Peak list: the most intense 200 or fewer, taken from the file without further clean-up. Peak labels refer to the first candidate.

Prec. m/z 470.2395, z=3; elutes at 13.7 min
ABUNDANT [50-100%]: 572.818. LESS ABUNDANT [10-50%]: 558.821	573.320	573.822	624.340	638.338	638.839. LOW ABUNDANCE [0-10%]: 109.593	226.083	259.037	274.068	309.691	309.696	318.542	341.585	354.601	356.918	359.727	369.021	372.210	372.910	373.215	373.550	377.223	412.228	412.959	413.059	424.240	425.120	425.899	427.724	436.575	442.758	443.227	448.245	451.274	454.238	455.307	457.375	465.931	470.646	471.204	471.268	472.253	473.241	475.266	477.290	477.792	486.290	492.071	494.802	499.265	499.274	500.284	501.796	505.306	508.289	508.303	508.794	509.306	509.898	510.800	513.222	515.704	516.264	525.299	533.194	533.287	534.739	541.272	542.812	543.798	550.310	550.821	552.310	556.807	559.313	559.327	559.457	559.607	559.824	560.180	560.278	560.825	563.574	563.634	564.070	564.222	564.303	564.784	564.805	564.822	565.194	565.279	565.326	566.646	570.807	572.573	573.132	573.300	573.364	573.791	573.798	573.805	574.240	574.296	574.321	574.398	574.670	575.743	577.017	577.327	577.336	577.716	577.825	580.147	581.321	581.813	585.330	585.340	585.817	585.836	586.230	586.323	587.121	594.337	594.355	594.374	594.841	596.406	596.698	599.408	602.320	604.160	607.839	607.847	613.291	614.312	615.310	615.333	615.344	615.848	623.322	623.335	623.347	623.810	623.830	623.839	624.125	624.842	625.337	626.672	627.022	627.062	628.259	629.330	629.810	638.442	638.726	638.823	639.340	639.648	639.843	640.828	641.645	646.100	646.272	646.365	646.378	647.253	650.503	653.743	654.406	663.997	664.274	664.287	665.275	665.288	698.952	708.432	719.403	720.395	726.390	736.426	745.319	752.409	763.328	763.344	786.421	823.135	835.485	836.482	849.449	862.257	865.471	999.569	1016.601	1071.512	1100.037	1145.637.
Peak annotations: 664.274 y5, 763.344 y6 +V, 573.791 y9^2+ +RNL, 623.322 y10^2+ +V, 533.287 b4, 646.365 b5 +L, 451.274 b7^2+ +VR, 508.289 b8^2+ +N, 572.818 b9^2+ +E, 638.338 b10^2+ +M, 646.272 y5-H2O, 647.253 y5-NH3, 564.784 y9-H2O^2+, 565.279 y9-NH3^2+, 614.312 y10-H2O^2+, 516.264 b4-NH3, 442.758 b7-NH3^2+, 564.303 b9-NH3^2+, 629.330 b10-H2O^2+, 499.265 int VRNE, 508.794 b8^2+ isotope, 564.805 b9-NH3^2+ isotope, 573.320 b9^2+ isotope
Best hit: YVRNLVRNEMD, firm, 99%
Modifications: none
Theoretical neutral mass: 1407.6929 Da
Mass error: +2.7 ppm
Explained intensity: 37%
Cleavages seen: 9 of 10
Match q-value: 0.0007
Source protein: BH3-interacting domain death agonist (Bid, P70444)
Organism: Mus musculus
Order taken from the database: R3-N4

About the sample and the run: The analysed material came from Mus musculus. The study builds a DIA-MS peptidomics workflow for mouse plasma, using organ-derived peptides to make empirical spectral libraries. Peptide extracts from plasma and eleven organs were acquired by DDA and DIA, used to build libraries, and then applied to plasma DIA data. Recorded for this sample: material: liver; extract: endogenous peptide extract. The peptides under study were measured in the absence of a protease digestion step. Spectrometer: timsTOF HT.